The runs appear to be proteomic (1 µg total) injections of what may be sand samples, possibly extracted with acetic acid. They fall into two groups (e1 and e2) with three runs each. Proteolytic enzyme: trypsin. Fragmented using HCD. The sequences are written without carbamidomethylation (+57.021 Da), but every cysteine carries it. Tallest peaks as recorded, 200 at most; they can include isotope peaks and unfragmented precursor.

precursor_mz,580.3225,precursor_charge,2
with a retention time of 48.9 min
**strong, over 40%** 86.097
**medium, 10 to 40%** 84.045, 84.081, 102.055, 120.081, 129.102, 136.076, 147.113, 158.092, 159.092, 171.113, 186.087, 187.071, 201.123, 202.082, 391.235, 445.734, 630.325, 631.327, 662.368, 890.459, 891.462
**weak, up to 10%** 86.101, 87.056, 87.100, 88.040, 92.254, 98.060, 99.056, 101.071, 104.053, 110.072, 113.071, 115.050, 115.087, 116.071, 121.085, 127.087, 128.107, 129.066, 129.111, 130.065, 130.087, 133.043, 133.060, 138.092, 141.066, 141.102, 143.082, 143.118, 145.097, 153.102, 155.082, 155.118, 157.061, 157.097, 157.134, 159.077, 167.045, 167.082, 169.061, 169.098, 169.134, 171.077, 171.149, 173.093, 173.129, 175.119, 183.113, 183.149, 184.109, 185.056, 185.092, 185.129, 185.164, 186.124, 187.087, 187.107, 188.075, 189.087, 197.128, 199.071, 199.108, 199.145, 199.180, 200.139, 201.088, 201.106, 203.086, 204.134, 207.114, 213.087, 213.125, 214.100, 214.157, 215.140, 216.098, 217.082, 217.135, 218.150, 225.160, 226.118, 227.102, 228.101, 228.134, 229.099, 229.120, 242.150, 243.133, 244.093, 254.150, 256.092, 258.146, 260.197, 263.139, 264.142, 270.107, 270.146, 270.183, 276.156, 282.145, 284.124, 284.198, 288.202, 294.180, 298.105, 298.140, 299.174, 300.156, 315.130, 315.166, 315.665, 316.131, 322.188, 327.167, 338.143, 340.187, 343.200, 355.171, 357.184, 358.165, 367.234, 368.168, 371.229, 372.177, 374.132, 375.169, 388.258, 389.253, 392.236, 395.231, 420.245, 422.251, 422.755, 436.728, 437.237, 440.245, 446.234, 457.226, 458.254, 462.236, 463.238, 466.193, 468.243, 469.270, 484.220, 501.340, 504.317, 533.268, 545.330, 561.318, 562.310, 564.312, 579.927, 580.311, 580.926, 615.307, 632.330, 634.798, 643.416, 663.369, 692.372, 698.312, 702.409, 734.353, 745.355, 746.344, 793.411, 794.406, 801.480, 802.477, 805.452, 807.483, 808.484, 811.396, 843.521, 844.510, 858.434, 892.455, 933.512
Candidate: LGVPMTCIIR
Reliability: very strong, 99%
Mods: only the fixed ones
Formula: C50H90N14O13S2
Mass error: +4.4 ppm
Explained intensity: 26%
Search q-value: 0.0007
Measured neutral mass: 1158.630 Da
Stretches of unproven order: L1-G2, C7-I8
Marked peaks:
86.10: imm(L/I)
87.10: imm(L/I) isotope
104.05: imm(M)
133.04: imm(C(cam))
143.12: a2
153.10: b2-H2O
158.09: y1-NH3
171.11: b2
175.12: y1
254.15: internal GVP
270.18: b3
288.20: y2
367.23: b4
375.17: internal TCI
436.73: y7-H2O++
445.73: y7++
446.23: y7++ isotope
561.32: y4
662.37: y5
663.37: y5 isotope
793.41: y6
890.46: y7
891.46: y7 isotope
Likely co-fragmented peptide: EGLLDPAWEK, charge 2, m/z 579.30; its peaks: y1 147.11, b2 187.07, y2 276.16, b3 300.16, y3 462.24, y5 630.33, y6 745.36, y7 858.43